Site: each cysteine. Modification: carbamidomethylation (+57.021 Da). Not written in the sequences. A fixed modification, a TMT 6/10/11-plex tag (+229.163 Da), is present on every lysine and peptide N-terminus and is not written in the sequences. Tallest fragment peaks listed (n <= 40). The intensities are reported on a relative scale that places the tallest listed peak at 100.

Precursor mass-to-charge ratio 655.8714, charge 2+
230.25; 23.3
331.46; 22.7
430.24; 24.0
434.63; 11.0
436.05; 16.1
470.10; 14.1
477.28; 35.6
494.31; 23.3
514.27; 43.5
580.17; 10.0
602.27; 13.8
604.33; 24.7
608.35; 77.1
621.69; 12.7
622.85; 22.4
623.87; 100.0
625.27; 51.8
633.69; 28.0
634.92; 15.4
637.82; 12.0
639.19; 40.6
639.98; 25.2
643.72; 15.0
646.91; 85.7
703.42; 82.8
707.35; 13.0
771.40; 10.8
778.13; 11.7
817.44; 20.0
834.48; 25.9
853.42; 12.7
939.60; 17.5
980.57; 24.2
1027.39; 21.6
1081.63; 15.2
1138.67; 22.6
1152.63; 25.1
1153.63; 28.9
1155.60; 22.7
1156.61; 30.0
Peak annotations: 477.28 -> y2, 703.42 -> y4, 817.44 -> y5, 980.57 -> y6, 494.31 -> b2, 608.35 -> b3, 834.48 -> b5, 646.91 -> parent-H2O 2+
First choice: TYNPETK
Confidence in the match: high
Bonds covered: 4 of 6
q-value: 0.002
Source protein: Amino acid transporter (PAPYR_111, A0ABQ8UUV7)
Protein positions: 402-408
Protein's organism: Paratrimastix pyriformis
Precursor neutral mass: 1309.728 Da
Order not fixed by the main ion series: P4-E5, T6-K7

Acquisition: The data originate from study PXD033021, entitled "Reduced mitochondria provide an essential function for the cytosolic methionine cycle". Sampled organism(s): Paratrimastix pyriformis. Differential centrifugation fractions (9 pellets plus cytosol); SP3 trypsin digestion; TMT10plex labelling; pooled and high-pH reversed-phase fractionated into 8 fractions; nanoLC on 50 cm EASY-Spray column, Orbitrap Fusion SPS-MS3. Proteolysis was carried out with trypsin. Instrument = Orbitrap Fusion; fragmentation = CID. Fragment tolerance: 0.5 m/z.